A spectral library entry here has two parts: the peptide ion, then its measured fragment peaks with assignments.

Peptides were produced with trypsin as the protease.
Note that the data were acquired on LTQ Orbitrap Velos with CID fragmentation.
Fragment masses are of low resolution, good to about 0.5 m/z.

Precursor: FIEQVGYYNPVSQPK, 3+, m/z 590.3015
233.17, int 8 a(2)
244.11, int 10 y(2)
261.15, int 6 b(2)
278.05, int 11
328.23, int 38 y(6) 2+
372.16, int 5
376.43, int 8
385.34, int 17 y(7) 2+
390.18, int 5 b(3)
458.29, int 11
459.25, int 25 y(4)
460.21, int 6 y(4) M+1
466.96, int 14 y(8) 2+
476.55, int 8
498.11, int 18
499.24, int 5
500.81, int 12 b(8) 2+
518.22, int 13 b(4)
532.94, int 5
535.30, int 5
548.45, int 8 y(9) 2+
552.57, int 5
558.01, int 29 b(9) 2+
559.11, int 9
560.22, int 5
567.07, int 5
568.09, int 14
568.85, int 7
571.42, int 10
572.30, int 17
573.31, int 10
575.44, int 10
576.90, int 37 y(10) 2+
577.93, int 9
578.79, int 10
580.49, int 28
581.31, int 12
606.31, int 6 b(10) 2+
617.26, int 38 b(5)
618.44, int 7 b(5) M+1
626.48, int 11 y(11) 2+
655.36, int 100 y(6)
656.34, int 22
674.31, int 17 b(6)
675.30, int 7 b(6) M+1
690.52, int 5
724.38, int 8
737.49, int 5
746.45, int 21
752.47, int 6
754.96, int 25 y(13) 2+
765.41, int 9
769.41, int 21 y(7)
770.39, int 5 y(7) M+1
803.41, int 8
820.46, int 5
837.39, int 41 b(7)
838.37, int 16 b(7) M+1
915.34, int 10
932.47, int 6 y(8)
1000.40, int 16 b(8)
1001.38, int 6 b(8) M+1
1114.44, int 17 b(9)
1115.48, int 6 b(9) M+1
Estimated confidence: 99%